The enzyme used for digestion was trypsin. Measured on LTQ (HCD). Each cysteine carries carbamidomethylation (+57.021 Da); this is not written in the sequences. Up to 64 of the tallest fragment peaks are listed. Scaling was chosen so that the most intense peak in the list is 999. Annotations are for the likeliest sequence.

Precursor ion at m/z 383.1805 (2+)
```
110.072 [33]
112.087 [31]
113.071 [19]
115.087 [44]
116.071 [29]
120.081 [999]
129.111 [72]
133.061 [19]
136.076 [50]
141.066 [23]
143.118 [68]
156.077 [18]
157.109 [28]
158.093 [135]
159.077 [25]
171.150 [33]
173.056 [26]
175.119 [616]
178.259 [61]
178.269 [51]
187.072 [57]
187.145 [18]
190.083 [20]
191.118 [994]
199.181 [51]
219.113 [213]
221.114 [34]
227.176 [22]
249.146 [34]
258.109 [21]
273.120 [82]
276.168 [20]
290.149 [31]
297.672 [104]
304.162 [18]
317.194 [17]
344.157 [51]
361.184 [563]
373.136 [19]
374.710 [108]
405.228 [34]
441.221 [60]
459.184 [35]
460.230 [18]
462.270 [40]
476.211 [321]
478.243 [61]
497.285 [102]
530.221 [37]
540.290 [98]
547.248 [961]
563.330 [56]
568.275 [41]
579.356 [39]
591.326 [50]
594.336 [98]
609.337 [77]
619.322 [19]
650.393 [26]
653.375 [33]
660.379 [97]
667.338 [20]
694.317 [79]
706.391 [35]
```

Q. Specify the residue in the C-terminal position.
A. Residue: arginine (R).

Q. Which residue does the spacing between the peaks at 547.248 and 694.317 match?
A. A residue mass of 147.068, that of phenylalanine (F), matches the observed gap of 147.069.

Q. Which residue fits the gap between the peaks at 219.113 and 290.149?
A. The difference is 71.036, which corresponds to alanine (A), residue mass 71.037.

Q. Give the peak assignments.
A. 112.087 immonium R-NH3; 120.081 immonium F; 157.109 y1-H2O+; 158.093 y1-NH3+; 159.077 internal AD-CO; 175.119 y1+; 187.072 internal AD; 191.118 a2+; 219.113 b2+; 258.109 internal ADA; 273.120 y2-NH3+; 290.149 b3+; 344.157 y3-NH3+; 361.184 y3+; 373.136 internal ADAD; 459.184 y4-NH3+; 476.211 b5+; 530.221 y5-NH3+; 547.248 y5+; 694.317 y6+

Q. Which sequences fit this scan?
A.
1. AFADADR | 99%

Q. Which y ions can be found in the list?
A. y1, y3, y5 and y6.

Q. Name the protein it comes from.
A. Protein HflC (hflC, Q2K6H1), residues 56 to 62.

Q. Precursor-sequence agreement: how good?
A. We calculate m/z 383.1799, so the error is +1.5 ppm.

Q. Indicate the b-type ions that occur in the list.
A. b2, b3 and b5.